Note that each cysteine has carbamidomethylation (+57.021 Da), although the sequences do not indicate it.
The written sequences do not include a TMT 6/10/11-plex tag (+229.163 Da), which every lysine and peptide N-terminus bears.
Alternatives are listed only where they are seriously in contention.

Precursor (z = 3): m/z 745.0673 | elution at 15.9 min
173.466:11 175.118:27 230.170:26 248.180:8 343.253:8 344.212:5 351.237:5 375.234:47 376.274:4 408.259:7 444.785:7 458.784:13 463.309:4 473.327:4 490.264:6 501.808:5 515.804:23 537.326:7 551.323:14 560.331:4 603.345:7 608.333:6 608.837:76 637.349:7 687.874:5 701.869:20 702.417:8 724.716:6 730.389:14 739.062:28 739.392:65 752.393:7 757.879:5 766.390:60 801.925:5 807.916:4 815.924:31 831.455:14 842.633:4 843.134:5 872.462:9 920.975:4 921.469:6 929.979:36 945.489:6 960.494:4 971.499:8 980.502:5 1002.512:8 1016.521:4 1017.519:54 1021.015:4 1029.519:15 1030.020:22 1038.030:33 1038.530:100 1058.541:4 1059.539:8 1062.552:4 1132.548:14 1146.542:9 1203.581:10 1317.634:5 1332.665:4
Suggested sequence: NKNTNADGEEVLDTVR
ID confidence: secure, 99%
Modifications: only the fixed ones | Elemental formula: C87[13C]8H159N25[15N]2O34 | Monoisotopic mass: 2232.1752 Da | Explained intensity: 66% | Bond coverage: 15 of 15 | Source protein: Uncharacterized protein (CTHT_0060070, G0SEX8) | Location: 219-234 | Protein's organism: Chaetomium thermophilum | Observed mass: 2232.180 Da
Fragment matches: 175.118: y1, 230.170: tag ion, 344.212: b1, 351.237: b2²⁺, 375.234: y3, 408.259: b3²⁺, 458.784: b4²⁺, 490.264: y4, 515.804: b5²⁺, 551.323: b6²⁺, 603.345: y5, 608.837: b7²⁺, 637.349: b8²⁺, 701.869: b9²⁺, 702.417: y6, 739.062: p-H2O³⁺, 739.392: p-NH3³⁺, 757.879: b10-NH3²⁺, 766.390: b10²⁺, 815.924: b11²⁺, 831.455: y7, 872.462: b12²⁺, 920.975: b13-H2O²⁺, 921.469: b13-NH3²⁺, 929.979: b13²⁺, 945.489: y15²⁺, 960.494: y8, 971.499: b14-H2O²⁺, 980.502: b14²⁺, 1017.519: y9, 1132.548: y10, 1203.581: y11, 1317.634: y12

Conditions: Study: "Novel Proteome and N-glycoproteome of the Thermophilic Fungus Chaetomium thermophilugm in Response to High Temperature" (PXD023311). Sample: Thermochaetoides thermophila. Sample details: strain: CGMCC 3.17990; material: mycelium; medium: CCM medium; time: 3 days growth; temperature: 30, 50 and 55 °C mixed in one TMT set; fraction: 5. The protein sample was treated with trypsin for digestion. Instrument: Q Exactive Plus (fragmentation by HCD).